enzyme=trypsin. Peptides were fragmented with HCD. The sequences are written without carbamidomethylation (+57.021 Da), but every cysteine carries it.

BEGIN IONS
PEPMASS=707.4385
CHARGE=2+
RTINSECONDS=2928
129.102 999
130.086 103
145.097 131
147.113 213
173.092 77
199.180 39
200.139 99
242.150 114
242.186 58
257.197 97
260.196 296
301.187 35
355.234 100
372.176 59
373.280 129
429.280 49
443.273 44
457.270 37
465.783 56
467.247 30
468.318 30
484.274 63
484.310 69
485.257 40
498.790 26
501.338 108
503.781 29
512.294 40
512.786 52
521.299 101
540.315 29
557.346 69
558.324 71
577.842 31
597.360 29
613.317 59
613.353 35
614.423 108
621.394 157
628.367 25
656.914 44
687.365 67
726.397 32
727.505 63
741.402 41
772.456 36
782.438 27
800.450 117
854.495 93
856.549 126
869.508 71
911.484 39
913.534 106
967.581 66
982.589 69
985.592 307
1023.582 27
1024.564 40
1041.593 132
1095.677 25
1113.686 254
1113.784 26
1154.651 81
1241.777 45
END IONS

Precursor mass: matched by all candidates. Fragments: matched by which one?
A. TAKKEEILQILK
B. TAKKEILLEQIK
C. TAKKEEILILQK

The answer is A, TAKKEEILQILK. Matched fragment ions of the b and y series: 24 for A, 14 for B and 19 for C.

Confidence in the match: almost certain, 99%
Peak annotations:
- y1, 147.113
- y2, 260.196
- y3, 373.280
- y4, 501.338
- y5, 614.423
- y6, 727.505
- y7, 856.549
- y8, 985.592
- y9, 1113.686
- y9²⁺, 557.346
- y10, 1241.777
- y10²⁺, 621.394
- y11²⁺, 656.914
- b2, 173.092
- b3, 301.187
- b4, 429.280
- b5, 558.324
- b6, 687.365
- b7, 800.450
- b8, 913.534
- b8²⁺, 457.270
- b9, 1041.593
- b9²⁺, 521.299
- b10²⁺, 577.842
- y1-H2O, 129.102
- y1-NH3, 130.086
- y2-H2O, 242.186
- y4-NH3, 484.310
- y8-H2O, 967.581
- y9-H2O, 1095.677
- b5-H2O, 540.315
- b7-H2O, 782.438
- b9-H2O, 1023.582
- b9-NH3, 1024.564
- b9-H2O²⁺, 512.294
- b9-NH3²⁺, 512.786
- a2, 145.097
- a7, 772.456
- int. AK, 200.139
- int. LQ, 242.150
- int. KK, 257.197
- int. ILQ, 355.234
- int. EEI, 372.176
- int. ILQI, 468.318
- int. EILQ, 484.274
- int. EEIL, 485.257